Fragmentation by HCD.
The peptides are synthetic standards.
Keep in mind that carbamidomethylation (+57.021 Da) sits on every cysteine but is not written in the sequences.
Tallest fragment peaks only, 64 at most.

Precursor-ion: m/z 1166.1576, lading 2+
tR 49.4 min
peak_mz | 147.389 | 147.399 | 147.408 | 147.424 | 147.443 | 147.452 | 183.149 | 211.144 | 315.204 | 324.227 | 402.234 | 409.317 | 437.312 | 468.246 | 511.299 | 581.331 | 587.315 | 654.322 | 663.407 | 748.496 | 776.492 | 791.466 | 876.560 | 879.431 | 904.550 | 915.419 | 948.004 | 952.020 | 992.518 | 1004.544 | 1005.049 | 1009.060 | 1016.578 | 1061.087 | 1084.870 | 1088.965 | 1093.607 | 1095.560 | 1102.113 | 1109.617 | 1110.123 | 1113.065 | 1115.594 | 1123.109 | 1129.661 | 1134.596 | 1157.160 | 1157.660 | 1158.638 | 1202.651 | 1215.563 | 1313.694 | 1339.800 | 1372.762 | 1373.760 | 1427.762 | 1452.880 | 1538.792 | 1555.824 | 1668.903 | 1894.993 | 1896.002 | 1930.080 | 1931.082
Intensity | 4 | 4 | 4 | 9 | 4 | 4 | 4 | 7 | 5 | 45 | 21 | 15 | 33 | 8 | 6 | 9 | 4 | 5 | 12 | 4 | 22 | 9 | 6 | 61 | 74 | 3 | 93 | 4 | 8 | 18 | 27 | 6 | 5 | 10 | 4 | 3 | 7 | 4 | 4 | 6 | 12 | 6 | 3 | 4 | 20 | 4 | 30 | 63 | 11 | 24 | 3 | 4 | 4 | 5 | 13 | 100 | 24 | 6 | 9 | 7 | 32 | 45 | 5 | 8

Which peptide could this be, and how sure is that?
LPLLPELQPQPLLPQHDSPAK
Certainty: 99%

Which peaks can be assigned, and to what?
y3	315.204
y4	402.234
y6	654.322
y8	879.431
y9	992.518
y11	1202.651
y13	1427.762
y14	1555.824
y15	1668.903
y17	1894.993
y17(2+)	948.004
y18(2+)	1004.544
y19(2+)	1061.087
y20(2+)	1109.617
b2	211.144
b3	324.227
b4	437.312
b6	663.407
b7	776.492
b8	904.550
b10	1129.661
b12	1339.800
b13	1452.880
b17	1930.080
b18(2+)	1009.060
y12-NH3	1313.694
y14-NH3	1538.792
a2	183.149
a4	409.317
a7	748.496
a8	876.560
parent-H2O(2+)	1157.160
internal-PELQ	468.246
y18(2+)+i	1005.049
y20(2+)+i	1110.123
parent-H2O(2+)+i	1157.660
y17+i	1896.002
b17+i	1931.082

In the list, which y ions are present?
y3, y4, y6, y8, y9, y11, y13, y14, y15, y17, y18, y19 and y20.

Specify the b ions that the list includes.
b2, b3, b4, b6, b7, b8, b10, b12, b13, b17 and b18.

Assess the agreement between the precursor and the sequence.
theoretical_mz=1166.1572; error=+0.4 ppm.